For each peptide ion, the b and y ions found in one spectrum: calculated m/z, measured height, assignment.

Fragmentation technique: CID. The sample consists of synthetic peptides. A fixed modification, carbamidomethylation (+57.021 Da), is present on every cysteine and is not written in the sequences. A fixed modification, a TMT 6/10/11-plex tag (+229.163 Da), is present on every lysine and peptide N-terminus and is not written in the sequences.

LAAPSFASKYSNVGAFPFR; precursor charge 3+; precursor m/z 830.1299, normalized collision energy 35
343.254 22 b1
414.291 33 b2
419.240 14 y3
485.328 37 b3
566.309 8 y4
637.346 4 y5
666.408 20 b9++
669.413 5 b5
694.367 19 y6
747.940 11 b10++
757.919 6 y11++
791.456 5 b11++
793.436 9 y7
801.435 16 y12++
816.482 4 b6
836.954 2 y13++
848.477 12 b12++
887.519 6 b7
898.011 11 b13++
907.478 7 y8
910.488 7 y14++
926.522 15 b14++
954.004 5 y15++
962.041 18 b15++
974.551 3 b8
994.510 23 y9
1002.531 100 y16++
1035.575 50 b16++
1038.049 39 y17++
1073.568 72 y18++
1084.101 1 b17++
1157.574 39 y10
1514.832 2 y11
1601.864 2 y12

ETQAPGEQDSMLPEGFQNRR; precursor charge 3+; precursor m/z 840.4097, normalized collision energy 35
331.220 2 y2
359.213 4 b1
360.699 1 y5++
389.209 14 y6++
460.260 3 b2
502.257 8 y8++
558.799 3 y9++
588.319 13 b3
624.319 2 y10++
659.356 40 b4
667.835 100 y11++
725.349 3 y12++
777.411 4 y6
789.378 11 y13++
813.430 4 b6
882.410 2 y15++
930.937 15 y16++
942.473 12 b7
966.455 6 y17++
1003.507 4 y8
1030.484 2 y18++
1070.532 2 b8
1081.008 14 y19++
1173.055 9 b19++
1185.558 27 b9
1272.591 2 b10
1334.663 3 y11
1403.631 3 b11
1516.715 3 b12
1742.810 2 b14

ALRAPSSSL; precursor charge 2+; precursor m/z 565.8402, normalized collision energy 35
219.134 13 y2
301.207 27 b1
306.166 4 y3
321.218 13 b4++
359.198 4 y7++
369.745 4 b5++
393.198 3 y4
413.261 23 b6++
414.291 20 b2
456.777 33 b7++
490.251 56 y5
500.293 100 b8++
570.393 16 b3
641.430 22 b4
717.389 19 y7
738.482 3 b5
825.514 6 b6
830.473 46 y8
912.546 13 b7
999.578 8 b8

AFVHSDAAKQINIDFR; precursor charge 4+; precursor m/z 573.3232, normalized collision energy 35
322.187 44 y2
342.705 8 b4++
386.221 6 b5++
443.735 7 b6++
448.276 4 b2
462.603 9 b9+++
479.253 6 b7++
505.289 19 b10+++
514.772 3 b8++
542.984 13 b11+++
547.344 16 b3
550.298 1 y4
580.998 6 b12+++
581.983 1 y13+++
618.693 3 b13+++
631.875 3 y8++
657.035 100 b14+++
664.341 5 y5
667.393 5 y9++
684.403 3 b4
693.401 4 b9++
702.912 11 y10++
706.058 2 b15+++
757.430 3 b10++
760.425 10 y11++
777.425 2 y6
803.941 26 y12++
813.972 1 b11++
905.484 1 y7